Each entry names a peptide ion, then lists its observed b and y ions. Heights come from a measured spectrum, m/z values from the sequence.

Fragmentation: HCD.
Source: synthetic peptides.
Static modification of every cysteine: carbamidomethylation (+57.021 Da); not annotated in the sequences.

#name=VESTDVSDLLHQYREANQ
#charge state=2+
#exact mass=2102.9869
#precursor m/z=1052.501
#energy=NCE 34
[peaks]
229.118=39.6 = b(2)
261.119=5.4 = y(2)
316.150=18.2 = b(3)
532.225=30.4 = b(5)
617.300=20.6 = y(5)
631.293=6.8 = b(6)
737.358=6.1 = y(12)²⁺
780.363=36.0 = y(6)
786.892=5.7 = y(13)²⁺
833.352=9.2 = b(8)
886.926=5.2 = b(15)²⁺
894.929=4.2 = y(15)²⁺
908.422=45.8 = y(7)
938.445=18.5 = y(16)²⁺
979.466=13.4 = b(17)²⁺
1002.966=7.2 = y(17)²⁺
1045.481=100.0 = y(8)
1158.565=47.2 = y(9)
1271.649=36.9 = y(10)
1324.638=9.3 = b(12)
1386.676=21.7 = y(11)
1473.708=58.5 = y(12)
1572.776=16.6 = y(13)
1687.803=9.8 = y(14)
1875.883=6.0 = y(16)

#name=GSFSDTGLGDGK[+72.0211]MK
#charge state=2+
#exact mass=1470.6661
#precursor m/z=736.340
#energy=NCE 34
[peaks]
145.061=9.3 = b(2)
147.113=26.1 = y(1)
278.153=14.8 = y(2)
292.129=5.2 = b(3)
379.161=5.5 = b(4)
478.269=10.2 = y(3)
535.291=50.9 = y(4)
650.318=12.6 = y(5)
707.339=100.0 = y(6)
820.423=21.5 = y(7)
877.445=69.4 = y(8)
978.492=64.0 = y(9)
1093.519=36.7 = y(10)
1180.551=53.3 = y(11)

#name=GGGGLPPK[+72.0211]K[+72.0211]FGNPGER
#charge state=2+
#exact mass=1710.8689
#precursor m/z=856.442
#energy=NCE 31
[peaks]
115.050=1.2 = b(2)
172.072=1.4 = b(3)
175.119=6.0 = y(1)
229.093=16.6 = b(4)
304.162=0.6 = y(2)
342.177=8.1 = b(5)
361.183=0.3 = y(3)
439.230=2.8 = b(6)
458.236=11.9 = y(4)
536.283=0.2 = b(7)
572.279=1.7 = y(5)
588.804=0.8 = y(9)²⁺
629.300=5.3 = y(6)
637.330=11.4 = y(10)²⁺
676.354=0.2 = b(13)²⁺
685.857=100.0 = y(11)²⁺
736.399=1.0 = b(8)
776.369=6.5 = y(7)
799.420=1.3 = y(14)²⁺
936.515=1.9 = b(9)
976.485=6.6 = y(8)
1083.583=0.3 = b(10)
1176.601=0.9 = y(9)
1254.648=0.2 = b(12)
1273.654=10.9 = y(10)
1370.706=25.1 = y(11)
1537.765=0.1 = b(15)

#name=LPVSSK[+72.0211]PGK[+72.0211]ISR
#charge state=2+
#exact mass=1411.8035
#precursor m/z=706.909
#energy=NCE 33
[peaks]
175.119=30.6 = y(1)
211.144=74.5 = b(2)
262.151=7.1 = y(2)
310.213=14.7 = b(3)
397.245=8.5 = b(4)
601.841=6.3 = y(10)²⁺
650.367=6.8 = y(11)²⁺
729.425=100.0 = y(6)
929.541=20.7 = y(7)
1016.573=20.9 = y(8)
1103.605=50.9 = y(9)
1202.674=17.7 = y(10)

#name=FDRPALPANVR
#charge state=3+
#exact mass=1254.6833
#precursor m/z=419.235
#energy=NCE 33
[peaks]
175.119=18.2 = y(1)
210.106=0.7 = b(3)²⁺
258.632=0.4 = b(4)²⁺
263.103=1.4 = b(2)
274.187=4.6 = y(2)
278.664=28.9 = y(5)²⁺
294.150=3.6 = b(5)²⁺
350.692=1.1 = b(6)²⁺
388.230=23.1 = y(3)
419.204=20.4 = b(3)
459.267=58.3 = y(4)
497.301=3.4 = y(9)²⁺
516.257=3.4 = b(4)
541.293=0.6 = b(10)²⁺
554.815=3.2 = y(10)²⁺
556.320=100.0 = y(5)
587.294=65.9 = b(5)
669.404=0.7 = y(6)
700.378=20.8 = b(6)
837.494=2.1 = y(8)
982.510=0.6 = b(9)

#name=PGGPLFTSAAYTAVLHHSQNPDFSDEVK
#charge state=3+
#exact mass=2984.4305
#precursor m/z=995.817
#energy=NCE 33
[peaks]
147.113=45.0 = y(1)
155.081=32.4 = b(2)
212.103=63.4 = b(3)
246.181=28.3 = y(2)
309.156=26.9 = b(4)
375.224=24.6 = y(3)
422.240=69.5 = b(5)
490.251=19.5 = y(4)
569.308=62.6 = b(6)
577.283=28.1 = y(5)
670.356=23.9 = b(7)
701.815=30.3 = y(12)²⁺
724.351=63.7 = y(6)
826.887=16.8 = y(14)²⁺
876.421=13.6 = y(15)²⁺
899.462=24.8 = b(10)
911.940=13.0 = y(16)²⁺
936.431=76.0 = y(8)
962.463=18.1 = y(17)²⁺
1025.511=14.2 = b(20)²⁺
1043.995=21.5 = y(18)²⁺
1050.474=24.8 = y(9)
1079.514=36.1 = y(19)²⁺
1115.032=40.5 = y(20)²⁺
1158.548=77.1 = y(21)²⁺
1178.532=24.7 = y(10)
1209.072=90.3 = y(22)²⁺
1234.610=15.3 = b(13)
1265.564=62.9 = y(11)
1282.606=64.7 = y(23)²⁺
1333.679=15.9 = b(14)
1339.148=16.3 = y(24)²⁺
1370.635=16.2 = b(26)²⁺
1402.623=100.0 = y(12)
1446.763=18.6 = b(15)
1539.682=35.2 = y(13)
1652.766=30.5 = y(14)
1822.872=12.6 = y(16)

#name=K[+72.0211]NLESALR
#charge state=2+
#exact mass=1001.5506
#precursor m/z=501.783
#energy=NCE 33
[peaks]
175.119=21.2 = y(1)
288.203=5.7 = y(2)
315.166=47.8 = b(2)
359.240=8.7 = y(3)
428.250=15.2 = b(3)
446.272=52.7 = y(4)
557.293=7.7 = b(4)
575.315=61.2 = y(5)
688.399=100.0 = y(6)
802.442=77.9 = y(7)